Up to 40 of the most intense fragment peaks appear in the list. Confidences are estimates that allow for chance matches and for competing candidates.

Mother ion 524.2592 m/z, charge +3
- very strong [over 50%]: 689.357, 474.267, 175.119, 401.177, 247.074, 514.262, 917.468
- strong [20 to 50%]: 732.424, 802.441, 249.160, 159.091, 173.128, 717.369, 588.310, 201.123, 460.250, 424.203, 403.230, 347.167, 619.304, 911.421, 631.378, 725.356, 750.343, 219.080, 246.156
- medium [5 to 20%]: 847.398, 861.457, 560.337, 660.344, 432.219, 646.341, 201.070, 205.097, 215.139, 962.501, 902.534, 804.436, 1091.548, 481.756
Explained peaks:
- W immonium, 159.091
- y1, 175.119
- b3, 401.177
- y3, 403.230
- y4, 474.267
- b4, 514.262
- y5, 660.344
- y6, 717.369
- b7, 725.356
- b9, 911.421
Shortlist:
#1 REDLPGGEGWAVER (confident, 99%)
Calculated monoisotopic mass: 1569.7536 Da
Explained intensity: 34%
Bond coverage: 8 of 13
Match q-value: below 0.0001
Protein: Cyclase, putative (SPO0835, Q5LV67)
Location: 54-67
Protein's organism: Ruegeria pomeroyi
Likely co-fragmented peptide: MDITQLGDR, charge 2, m/z 524.76; its peaks: b2 247.074, y3 347.167, y4 460.250, y5 588.310, y6 689.357, y7 802.441, y8 917.468

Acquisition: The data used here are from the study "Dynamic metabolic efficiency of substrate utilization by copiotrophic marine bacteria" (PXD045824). The study's record names Alteromonas macleodii and Ruegeria pomeroyi DSS-3. Recorded for this sample: strain: DSS-3; material: cells; medium: glucose + acetate. The peptides result from digestion with trypsin. Spectra were acquired on Orbitrap Fusion.